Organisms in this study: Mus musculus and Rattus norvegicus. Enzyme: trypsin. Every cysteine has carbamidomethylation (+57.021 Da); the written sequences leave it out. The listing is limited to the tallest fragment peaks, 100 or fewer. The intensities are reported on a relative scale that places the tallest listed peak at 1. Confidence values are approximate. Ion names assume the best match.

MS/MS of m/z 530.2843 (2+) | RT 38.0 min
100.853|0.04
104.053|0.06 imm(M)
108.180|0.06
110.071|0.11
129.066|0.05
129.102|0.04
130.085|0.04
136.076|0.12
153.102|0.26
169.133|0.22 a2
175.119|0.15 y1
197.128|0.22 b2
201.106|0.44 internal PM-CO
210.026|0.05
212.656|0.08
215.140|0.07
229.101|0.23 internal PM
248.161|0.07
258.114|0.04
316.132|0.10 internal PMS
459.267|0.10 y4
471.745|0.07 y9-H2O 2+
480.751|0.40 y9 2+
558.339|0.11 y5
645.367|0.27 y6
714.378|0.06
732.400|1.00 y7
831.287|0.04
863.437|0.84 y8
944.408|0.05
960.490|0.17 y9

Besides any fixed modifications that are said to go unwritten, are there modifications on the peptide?
None to report.

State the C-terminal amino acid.
It is arginine (R).

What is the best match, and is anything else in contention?
VPMSSVNLGR, confident

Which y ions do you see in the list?
y1, y4, y5, y6, y7, y8 and y9.

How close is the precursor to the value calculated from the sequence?
A theoretical m/z of 530.2844 puts the error at -0.2 ppm.

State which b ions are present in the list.
b2.